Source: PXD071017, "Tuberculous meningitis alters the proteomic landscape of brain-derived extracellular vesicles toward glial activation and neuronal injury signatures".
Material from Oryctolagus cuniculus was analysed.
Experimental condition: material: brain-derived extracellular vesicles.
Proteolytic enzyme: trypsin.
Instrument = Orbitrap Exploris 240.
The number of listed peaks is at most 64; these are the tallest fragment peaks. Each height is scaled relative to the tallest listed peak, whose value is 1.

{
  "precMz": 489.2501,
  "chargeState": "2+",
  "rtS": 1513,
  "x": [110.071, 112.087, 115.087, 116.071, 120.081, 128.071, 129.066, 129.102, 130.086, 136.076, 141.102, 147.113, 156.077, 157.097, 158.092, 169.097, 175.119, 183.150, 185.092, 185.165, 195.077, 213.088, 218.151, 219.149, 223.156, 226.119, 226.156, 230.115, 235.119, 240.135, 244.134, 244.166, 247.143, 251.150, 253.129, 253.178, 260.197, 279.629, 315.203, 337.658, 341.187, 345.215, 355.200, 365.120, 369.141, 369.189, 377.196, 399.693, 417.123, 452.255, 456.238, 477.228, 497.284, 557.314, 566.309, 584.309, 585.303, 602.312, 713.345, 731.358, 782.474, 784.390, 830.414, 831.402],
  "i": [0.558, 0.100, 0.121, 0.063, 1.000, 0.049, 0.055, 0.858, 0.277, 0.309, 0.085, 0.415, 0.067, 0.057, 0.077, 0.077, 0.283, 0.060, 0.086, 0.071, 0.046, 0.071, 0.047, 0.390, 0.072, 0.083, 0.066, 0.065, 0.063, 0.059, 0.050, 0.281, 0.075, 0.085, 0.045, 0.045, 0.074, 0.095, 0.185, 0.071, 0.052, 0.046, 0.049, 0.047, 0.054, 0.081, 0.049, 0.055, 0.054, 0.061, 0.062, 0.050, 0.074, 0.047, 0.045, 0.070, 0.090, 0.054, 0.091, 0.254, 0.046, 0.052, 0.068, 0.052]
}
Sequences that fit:
  FVEEQTPK 99%
PTMs: none | Mass error: -0.9 ppm | Matched intensity: 49% | Cleavages seen: 6 of 7 | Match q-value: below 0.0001 | Order not shown by the fragments: E4-Q5
Ion assignments: 147.113 y_1, 244.166 y_2, 345.215 y_3, 602.312 y_5, 731.358 y_6, 830.414 y_7, 247.143 b_2, 831.402 b_7, 129.102 y_1-H2O, 130.086 y_1-NH3, 226.156 y_2-H2O, 456.238 y_4-NH3, 584.309 y_5-H2O, 713.345 y_6-H2O, 219.149 a_2, 120.081 immonium F
Likely co-fragmented peptide: RPDKSPPASVLPAK, 3+, precursor 488.28. Ions: 218.151 y_2, 315.203 y_3, 369.189 b_3, 497.284 b_4, 782.474 y_8